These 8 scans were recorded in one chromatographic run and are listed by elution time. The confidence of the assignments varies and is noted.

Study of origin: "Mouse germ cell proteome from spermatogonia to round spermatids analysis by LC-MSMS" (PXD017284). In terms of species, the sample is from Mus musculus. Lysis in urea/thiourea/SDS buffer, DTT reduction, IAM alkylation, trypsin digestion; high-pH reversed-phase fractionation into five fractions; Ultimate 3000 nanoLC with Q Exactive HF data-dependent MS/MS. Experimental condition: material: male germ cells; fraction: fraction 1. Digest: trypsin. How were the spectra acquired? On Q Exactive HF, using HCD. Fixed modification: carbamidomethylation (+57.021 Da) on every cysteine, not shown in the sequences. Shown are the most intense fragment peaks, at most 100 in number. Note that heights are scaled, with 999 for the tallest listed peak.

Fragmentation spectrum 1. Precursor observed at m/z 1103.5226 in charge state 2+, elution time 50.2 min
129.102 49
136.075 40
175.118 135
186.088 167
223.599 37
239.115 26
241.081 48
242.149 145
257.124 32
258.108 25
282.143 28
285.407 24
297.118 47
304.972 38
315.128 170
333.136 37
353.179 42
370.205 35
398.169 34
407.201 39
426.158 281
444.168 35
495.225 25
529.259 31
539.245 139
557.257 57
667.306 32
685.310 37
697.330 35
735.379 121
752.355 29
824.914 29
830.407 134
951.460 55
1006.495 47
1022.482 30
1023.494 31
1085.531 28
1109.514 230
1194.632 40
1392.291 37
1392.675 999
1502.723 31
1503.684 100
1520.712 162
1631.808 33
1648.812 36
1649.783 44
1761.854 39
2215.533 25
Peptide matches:
1) EEGQLQQPSVSASEGTGLMTR via the M+1 peak 0.99
Elemental formula: C89H149N27O36S | Protein: HECT-type E3 ubiquitin transferase (Herc1, E9PZP8) | Organism: Mus musculus
Fragment matches:
m/z 175.118: y1+
m/z 186.088: internal-GQ
m/z 241.081: b2-H2O+
m/z 242.149: internal-QL
m/z 257.124: internal-QQ
m/z 297.118: internal-EGQ-H2O
m/z 315.128: internal-EGQ
m/z 370.205: internal-QLQ
m/z 407.201: y3+
m/z 426.158: b4-H2O+
m/z 444.168: b4+
m/z 529.259: a5+
m/z 539.245: b5-H2O+
m/z 557.257: b5+
m/z 667.306: b6-H2O+
m/z 685.310: b6+
m/z 735.379: y7+
m/z 752.355: y15-NH3++
m/z 824.914: y16++
m/z 951.460: y9+
m/z 1022.482: y10+
m/z 1023.494: y10+ iso1
m/z 1109.514: y11+
m/z 1392.675: y14+
m/z 1502.723: y15-H2O+
m/z 1503.684: y15-NH3+
m/z 1520.712: y15+
m/z 1648.812: y16+
m/z 1761.854: y17+

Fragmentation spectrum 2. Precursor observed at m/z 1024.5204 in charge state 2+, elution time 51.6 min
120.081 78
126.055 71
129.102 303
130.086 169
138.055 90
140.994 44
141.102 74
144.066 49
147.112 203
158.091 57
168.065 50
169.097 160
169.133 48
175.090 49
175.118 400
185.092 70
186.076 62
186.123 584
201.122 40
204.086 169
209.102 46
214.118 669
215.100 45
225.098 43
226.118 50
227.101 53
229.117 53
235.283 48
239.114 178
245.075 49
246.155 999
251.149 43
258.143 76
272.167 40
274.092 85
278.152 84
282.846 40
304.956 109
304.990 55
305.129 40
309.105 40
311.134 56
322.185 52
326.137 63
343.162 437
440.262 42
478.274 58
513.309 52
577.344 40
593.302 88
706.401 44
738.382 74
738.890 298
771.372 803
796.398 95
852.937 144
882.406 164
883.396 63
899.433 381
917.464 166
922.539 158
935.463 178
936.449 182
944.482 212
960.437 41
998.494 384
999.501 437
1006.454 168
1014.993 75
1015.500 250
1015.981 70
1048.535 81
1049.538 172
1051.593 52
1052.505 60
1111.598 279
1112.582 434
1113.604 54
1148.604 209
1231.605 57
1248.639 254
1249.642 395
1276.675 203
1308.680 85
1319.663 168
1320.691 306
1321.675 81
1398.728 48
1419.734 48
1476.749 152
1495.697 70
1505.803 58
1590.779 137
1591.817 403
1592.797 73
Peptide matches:
1) NVELN[+0.9840]GVAHLVQPNQADAR via the M+2 peak 0.90
Elemental formula: C86H140N28O30 | Protein: tRNA (guanine(26)-N(2))-dimethyltransferase (Trmt1, Q3TX08) | Organism: Mus musculus
Fragment matches:
m/z 158.091: y1-NH3+
m/z 175.118: y1+
m/z 186.123: a2+
m/z 201.122: internal-VE-CO
m/z 209.102: internal-AH
m/z 214.118: b2+
m/z 226.118: internal-QP
m/z 229.117: internal-VE
m/z 246.155: y2+
m/z 251.149: internal-HL
m/z 322.185: internal-AHL
m/z 326.137: b3-NH3+
m/z 343.162: b3+
m/z 478.274: internal-HLVQ
m/z 738.382: y14++
m/z 771.372: y7+
m/z 882.406: y8-NH3+
m/z 899.433: y8+
m/z 917.464: b9-H2O+
m/z 935.463: b9+
m/z 936.449: b18++
m/z 998.494: y9+
m/z 999.501: y9+ iso1
m/z 1014.993: prec-NH3++
m/z 1015.500: prec-NH3++ iso1
m/z 1048.535: b10+
m/z 1049.538: b10+ iso1
m/z 1111.598: y10+
m/z 1231.605: y11-NH3+
m/z 1248.639: y11+
m/z 1249.642: y11+ iso1
m/z 1319.663: y12+
m/z 1590.779: y15+

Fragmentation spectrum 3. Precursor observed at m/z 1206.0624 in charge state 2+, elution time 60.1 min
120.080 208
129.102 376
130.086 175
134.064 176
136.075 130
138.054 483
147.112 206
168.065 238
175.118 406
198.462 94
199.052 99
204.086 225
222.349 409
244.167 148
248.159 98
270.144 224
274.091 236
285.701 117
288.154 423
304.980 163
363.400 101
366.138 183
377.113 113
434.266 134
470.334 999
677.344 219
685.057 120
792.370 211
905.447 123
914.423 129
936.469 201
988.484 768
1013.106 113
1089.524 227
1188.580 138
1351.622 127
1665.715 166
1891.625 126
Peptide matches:
1) SSLLDTQGDFQETPVDQDTVSK via the M+1 peak 0.90
Elemental formula: C101H160N26O42 | Protein: SANT and BTB domain regulator of class switch recombination (Sanbr, Q68FF0) | Organism: Mus musculus
Fragment matches:
m/z 120.080: immonium F
m/z 129.102: y1-H2O+
m/z 130.086: y1-NH3+
m/z 147.112: y1+
m/z 270.144: b3-H2O+
m/z 288.154: b3+
m/z 677.344: y6+
m/z 792.370: y7+
m/z 988.484: y9+

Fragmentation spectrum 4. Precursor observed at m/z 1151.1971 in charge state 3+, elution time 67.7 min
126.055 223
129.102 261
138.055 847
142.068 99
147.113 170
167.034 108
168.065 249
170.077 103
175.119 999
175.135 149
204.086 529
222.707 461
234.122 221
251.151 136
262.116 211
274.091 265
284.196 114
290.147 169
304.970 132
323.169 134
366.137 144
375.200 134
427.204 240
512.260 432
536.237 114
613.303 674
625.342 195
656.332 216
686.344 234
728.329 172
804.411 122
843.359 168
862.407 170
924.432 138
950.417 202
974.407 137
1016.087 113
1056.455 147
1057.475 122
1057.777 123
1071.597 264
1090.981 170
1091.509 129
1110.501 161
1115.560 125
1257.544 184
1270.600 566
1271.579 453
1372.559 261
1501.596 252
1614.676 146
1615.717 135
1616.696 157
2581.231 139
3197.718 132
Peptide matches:
1) NFLHLTDKDGEPPQMLLEDSNNVDDSVHDR via the M+1 peak 0.99
Elemental formula: C145H224N42O54S | Protein: Ubiquitin carboxyl-terminal hydrolase 47 (Usp47, Q8BY87) | Organism: Mus musculus
Fragment matches:
m/z 175.119: y1+
m/z 234.122: a2+
m/z 251.151: internal-LH
m/z 262.116: b2+
m/z 290.147: y2+
m/z 323.169: internal-PPQ
m/z 375.200: b3+
m/z 427.204: y3+
m/z 512.260: b4+
m/z 613.303: y5+
m/z 625.342: b5+
m/z 728.329: y6+
m/z 843.359: y7+
m/z 862.407: b15++
m/z 924.432: y8-H2O+
m/z 1056.455: y9+
m/z 1090.981: y19++
m/z 1257.544: y11+
m/z 1270.600: b11+
m/z 1372.559: y12+
m/z 1501.596: y13+
m/z 1614.676: y14+

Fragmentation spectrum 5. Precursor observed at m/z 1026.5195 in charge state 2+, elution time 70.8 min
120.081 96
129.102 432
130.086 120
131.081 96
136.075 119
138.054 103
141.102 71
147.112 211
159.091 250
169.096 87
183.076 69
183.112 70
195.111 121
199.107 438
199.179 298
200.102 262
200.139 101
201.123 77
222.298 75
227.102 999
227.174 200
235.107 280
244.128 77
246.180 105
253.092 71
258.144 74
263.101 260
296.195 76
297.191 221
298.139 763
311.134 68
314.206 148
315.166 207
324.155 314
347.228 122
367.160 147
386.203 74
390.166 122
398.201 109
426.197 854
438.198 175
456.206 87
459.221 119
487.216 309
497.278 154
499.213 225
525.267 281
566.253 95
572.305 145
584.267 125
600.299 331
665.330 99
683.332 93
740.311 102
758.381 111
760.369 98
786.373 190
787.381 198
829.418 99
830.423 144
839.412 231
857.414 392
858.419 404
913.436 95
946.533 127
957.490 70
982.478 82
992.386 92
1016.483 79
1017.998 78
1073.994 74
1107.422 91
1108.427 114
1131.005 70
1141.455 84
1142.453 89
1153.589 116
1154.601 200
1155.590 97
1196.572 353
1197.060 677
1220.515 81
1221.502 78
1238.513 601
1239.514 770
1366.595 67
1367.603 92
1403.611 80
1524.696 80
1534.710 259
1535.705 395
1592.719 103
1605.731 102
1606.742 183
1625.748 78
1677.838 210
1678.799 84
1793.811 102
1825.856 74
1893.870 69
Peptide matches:
1) LISLTDENALAGNEELTVK with a sodium ion in place of a proton (+21.982 Da); the site is not settled 0.40
Fragment matches:
m/z 129.102: y1-H2O+
m/z 130.086: y1-NH3+
m/z 147.112: y1+
m/z 199.179: a2+
m/z 227.174: b2+
m/z 246.180: y2+
m/z 296.195: b3-H2O+
m/z 314.206: b3+
m/z 347.228: y3+
m/z 913.436: y17++
m/z 957.490: b9+
m/z 982.478: y9+
m/z 1017.998: prec-NH3++
m/z 1524.696: y14+
m/z 1592.719: b15+
m/z 1625.748: y15+
m/z 1825.856: y17+

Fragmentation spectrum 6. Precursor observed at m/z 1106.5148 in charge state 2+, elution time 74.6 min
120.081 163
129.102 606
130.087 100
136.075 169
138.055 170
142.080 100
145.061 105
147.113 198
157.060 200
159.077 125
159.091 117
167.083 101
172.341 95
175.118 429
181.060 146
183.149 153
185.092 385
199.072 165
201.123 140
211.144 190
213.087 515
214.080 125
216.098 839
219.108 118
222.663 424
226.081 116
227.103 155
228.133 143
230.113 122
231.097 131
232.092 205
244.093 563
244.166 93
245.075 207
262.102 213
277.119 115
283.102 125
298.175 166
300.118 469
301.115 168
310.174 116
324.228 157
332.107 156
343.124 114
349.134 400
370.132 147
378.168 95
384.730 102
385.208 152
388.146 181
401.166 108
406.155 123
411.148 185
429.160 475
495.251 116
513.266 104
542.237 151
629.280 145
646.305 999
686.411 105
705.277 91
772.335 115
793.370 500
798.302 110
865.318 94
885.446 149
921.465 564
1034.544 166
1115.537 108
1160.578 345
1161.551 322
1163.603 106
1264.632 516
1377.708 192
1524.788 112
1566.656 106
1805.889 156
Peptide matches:
1) SGSSSPDSEITELKFPSISQD via the M+1 peak 0.99
Elemental formula: C93H147N23O39 | Protein: CTP synthase 1 (Ctps1, P70698) | Organism: Mus musculus
Fragment matches:
m/z 120.081: immonium F
m/z 145.061: b2+
m/z 214.080: b3-H2O+
m/z 232.092: b3+
m/z 244.093: y2-H2O+
m/z 245.075: y2-NH3+
m/z 262.102: y2+
m/z 298.175: internal-PSI
m/z 300.118: internal-SPD
m/z 301.115: b4-H2O+
m/z 332.107: y3-NH3+
m/z 349.134: y3+
m/z 385.208: internal-PSIS
m/z 388.146: b5-H2O+
m/z 406.155: b5+
m/z 429.160: internal-PDSE
m/z 513.266: internal-PSISQ
m/z 629.280: y6-NH3+
m/z 646.305: y6+
m/z 705.277: b8+
m/z 793.370: y7+
m/z 921.465: y8+
m/z 1034.544: y9+
m/z 1163.603: y10+
m/z 1264.632: y11+
m/z 1377.708: y12+
m/z 1805.889: y16+

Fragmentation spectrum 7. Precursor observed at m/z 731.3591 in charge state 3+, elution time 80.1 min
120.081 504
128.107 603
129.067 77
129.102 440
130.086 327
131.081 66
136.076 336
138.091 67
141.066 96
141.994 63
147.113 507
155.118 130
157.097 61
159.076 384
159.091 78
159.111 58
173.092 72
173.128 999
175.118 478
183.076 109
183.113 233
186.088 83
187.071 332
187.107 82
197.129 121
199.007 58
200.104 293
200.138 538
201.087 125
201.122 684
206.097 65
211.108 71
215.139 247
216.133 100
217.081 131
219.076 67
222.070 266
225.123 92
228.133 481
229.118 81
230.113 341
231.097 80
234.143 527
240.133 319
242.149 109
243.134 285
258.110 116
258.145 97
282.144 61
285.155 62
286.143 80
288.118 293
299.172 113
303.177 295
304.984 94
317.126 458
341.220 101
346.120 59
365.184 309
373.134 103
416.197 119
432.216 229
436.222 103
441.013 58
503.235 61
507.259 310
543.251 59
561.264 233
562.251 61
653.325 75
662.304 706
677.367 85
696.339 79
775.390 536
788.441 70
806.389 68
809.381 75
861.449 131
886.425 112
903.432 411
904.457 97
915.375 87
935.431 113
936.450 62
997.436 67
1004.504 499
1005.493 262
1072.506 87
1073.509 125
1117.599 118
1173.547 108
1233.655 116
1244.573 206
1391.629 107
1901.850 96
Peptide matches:
1) MGQVSELEAQLTQLTEEQR via the M+2 peak 0.99
Elemental formula: C90H152N26O35S | Protein: Golgin subfamily A member 4 (Golga4, Q91VW5) | Organism: Mus musculus
Fragment matches:
m/z 175.118: y1+
m/z 285.155: internal-GQV
m/z 303.177: y2+
m/z 317.126: b3+
m/z 416.197: b4+
m/z 432.216: y3+
m/z 503.235: b5+
m/z 543.251: y4-H2O+
m/z 561.264: y4+
m/z 662.304: y5+
m/z 775.390: y6+
m/z 886.425: y7-NH3+
m/z 1004.504: y8+
m/z 1073.509: b10+
m/z 1117.599: y9+

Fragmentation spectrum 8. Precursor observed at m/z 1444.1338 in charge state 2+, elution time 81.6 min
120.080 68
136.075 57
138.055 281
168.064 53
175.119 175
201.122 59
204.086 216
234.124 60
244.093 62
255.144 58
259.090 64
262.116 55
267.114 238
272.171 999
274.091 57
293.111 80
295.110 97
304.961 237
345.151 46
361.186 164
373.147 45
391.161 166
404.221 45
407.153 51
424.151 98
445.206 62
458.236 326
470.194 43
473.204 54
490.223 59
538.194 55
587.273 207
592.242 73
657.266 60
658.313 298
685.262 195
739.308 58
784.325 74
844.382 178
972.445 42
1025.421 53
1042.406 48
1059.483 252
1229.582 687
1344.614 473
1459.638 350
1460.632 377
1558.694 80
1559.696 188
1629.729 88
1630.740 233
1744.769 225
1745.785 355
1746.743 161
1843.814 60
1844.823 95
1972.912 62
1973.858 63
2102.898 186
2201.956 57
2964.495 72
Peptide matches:
1) MYENFVEEVDAVDN[+0.9840]GISQWAEGEPR via the M+2 peak 0.90
Elemental formula: C125H181N31O46S | Protein: MYG1 exonuclease (Myg1, Q9JK81) | Organism: Mus musculus
Fragment matches:
m/z 120.080: immonium F
m/z 136.075: immonium Y
m/z 175.119: y1+
m/z 201.122: internal-IS
m/z 234.124: internal-NF-CO
m/z 244.093: internal-EN
m/z 255.144: y2-NH3+
m/z 259.090: internal-EE
m/z 262.116: internal-NF
m/z 267.114: a2+
m/z 272.171: y2+
m/z 293.111: internal-YE
m/z 295.110: b2+
m/z 361.186: internal-NFV
m/z 373.147: internal-ENF-H2O
m/z 391.161: internal-ENF
m/z 407.153: internal-YEN
m/z 424.151: b3+
m/z 458.236: y4+
m/z 538.194: b4+
m/z 587.273: y5+
m/z 657.266: a5+
m/z 658.313: y6+
m/z 685.262: b5+
m/z 784.325: b6+
m/z 844.382: y7+
m/z 972.445: y8+
m/z 1042.406: b8+
m/z 1059.483: y9+
m/z 1229.582: y11+
m/z 1344.614: y12+
m/z 1459.638: y13+
m/z 1460.632: y13+ iso1
m/z 1558.694: y14+
m/z 1559.696: y14+ iso1
m/z 1629.729: y15+
m/z 1630.740: y15+ iso1
m/z 1744.769: y16+
m/z 1745.785: y16+ iso1
m/z 1843.814: y17+
m/z 1844.823: y17+ iso1